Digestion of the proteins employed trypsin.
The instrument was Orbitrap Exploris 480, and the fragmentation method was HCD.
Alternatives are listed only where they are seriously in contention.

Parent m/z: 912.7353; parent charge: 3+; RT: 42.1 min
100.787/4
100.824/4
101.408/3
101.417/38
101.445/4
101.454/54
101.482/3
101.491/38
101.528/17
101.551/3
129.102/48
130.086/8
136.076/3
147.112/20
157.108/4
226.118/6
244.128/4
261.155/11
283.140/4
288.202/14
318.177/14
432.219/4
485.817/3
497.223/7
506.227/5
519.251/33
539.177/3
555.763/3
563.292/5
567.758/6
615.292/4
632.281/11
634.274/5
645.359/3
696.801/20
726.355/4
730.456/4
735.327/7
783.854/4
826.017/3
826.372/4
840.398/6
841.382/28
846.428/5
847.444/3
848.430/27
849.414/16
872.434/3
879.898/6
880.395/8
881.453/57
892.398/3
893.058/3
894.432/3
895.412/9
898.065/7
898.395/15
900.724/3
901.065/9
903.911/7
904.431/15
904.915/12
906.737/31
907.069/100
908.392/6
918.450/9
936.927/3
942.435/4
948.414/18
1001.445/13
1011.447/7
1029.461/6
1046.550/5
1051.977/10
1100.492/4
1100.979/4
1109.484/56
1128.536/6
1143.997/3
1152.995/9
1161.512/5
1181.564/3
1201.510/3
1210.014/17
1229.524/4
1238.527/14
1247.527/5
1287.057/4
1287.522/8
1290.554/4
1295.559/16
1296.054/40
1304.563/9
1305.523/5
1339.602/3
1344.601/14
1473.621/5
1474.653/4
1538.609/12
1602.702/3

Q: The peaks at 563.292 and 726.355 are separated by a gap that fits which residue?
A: Here the gap is 163.063, a match for tyrosine (Y) with its residue mass of 163.063.

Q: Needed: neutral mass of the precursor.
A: 2735.184 Da, found by subtracting 1.00728 from the m/z and multiplying the difference by 3.

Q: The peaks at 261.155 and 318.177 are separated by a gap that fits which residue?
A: That is a gap of 57.022, so it matches glycine (G) (residue mass 57.021).

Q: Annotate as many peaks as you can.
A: y1 +K (147.112); y2 +N (261.155); y3 +G (318.177); y4 +N (432.219); y5 +S (519.251); y6 +D (634.274); y7 +T (735.327); y10^2 +RNE (567.758); y11^2 +E (632.281); y12^2 +E (696.801); y17^2 (948.414); y23^2 (1290.554); b5 (563.292); b6 +Y (726.355); b7 +D (841.382); b8 +T (942.435); b9 +S (1029.461); b10 +V (1128.536); b11^2 +T (615.292); b12 +D (1344.601); b14 +EE (1602.702); b15^2 +R (879.898); b16^2 +N (936.927); b17^2 +E (1001.445); b18^2 +T (1051.977); b19^2 +D (1109.484); b20^2 +S (1152.995); b21^2 +N (1210.014); b22^2 +G (1238.527); b23^2 +N (1295.559); y1-18 (129.102); y1-17 (130.086); y2-17 (244.128); b9-18 (1011.447); b9-18^2 (506.227); b10-18^2 (555.763); b20-18^2 (1143.997); b21-17^2 (1201.510); b22-18^2 (1229.524); precursor-18^3 (906.737); precursor-17^3 (907.069); imm. Y (136.076); b15^2 M+1 (880.395); b23^2 M+1 (1296.054)

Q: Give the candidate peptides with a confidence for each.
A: RAYTAYDTSVTDEERNETDSNGNK, very strong, 99%

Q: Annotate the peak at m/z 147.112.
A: The ion at m/z 147.112 is y1, corresponding to the last residue (K), charge 1+.

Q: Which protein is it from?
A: DUF4270 domain-containing protein (DWZ32_19230, A0AB37M7U6, Bacteroides intestinalis), residues 169 to 192; number of other genes with the same peptide: 4.